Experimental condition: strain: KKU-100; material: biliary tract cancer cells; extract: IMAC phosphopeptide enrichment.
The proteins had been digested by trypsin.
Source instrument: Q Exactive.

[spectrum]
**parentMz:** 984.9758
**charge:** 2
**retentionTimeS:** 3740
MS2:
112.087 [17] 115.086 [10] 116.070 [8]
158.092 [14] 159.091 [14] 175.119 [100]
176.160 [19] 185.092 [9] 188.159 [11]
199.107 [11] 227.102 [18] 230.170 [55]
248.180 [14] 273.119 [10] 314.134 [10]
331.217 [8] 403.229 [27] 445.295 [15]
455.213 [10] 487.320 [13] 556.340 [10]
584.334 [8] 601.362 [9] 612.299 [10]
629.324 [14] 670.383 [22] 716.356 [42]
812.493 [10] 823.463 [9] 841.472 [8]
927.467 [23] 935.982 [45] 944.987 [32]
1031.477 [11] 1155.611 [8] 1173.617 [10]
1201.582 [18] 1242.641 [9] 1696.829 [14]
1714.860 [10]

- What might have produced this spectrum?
  (+229.16)-TRNS(+79.97)GIWESPELDR (0.99)

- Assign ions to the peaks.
  112.087 (Imm-R-17), 158.092 (y1-17), 159.091 (Imm-W), 175.119 (y1), 185.092 (internal SP), 199.107 (internal PE-28), 227.102 (internal PE), 230.170 (intact tag), 273.119 (y2-17), 314.134 (internal ESP), 331.217 (b1), 403.229 (y3), 455.213 (internal PELD), 487.320 (b2), 584.334 (b3-17), 601.362 (b3), 612.299 (y5-17), 629.324 (y5), 670.383 (b4-98), 716.356 (y6), 935.982 (parent-98^2), 1031.477 (y8), 1155.611 (b8-98), 1201.582 (y10), 1242.641 (b9-98)

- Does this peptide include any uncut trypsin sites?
  After R2; 1 in total.

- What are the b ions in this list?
  b1, b2 and b3.

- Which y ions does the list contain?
  y1, y3, y5, y6, y8 and y10.

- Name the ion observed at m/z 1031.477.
  The m/z 1031.477 peak is y8, meaning the last 8 residues (WESPELDR), charge 1+.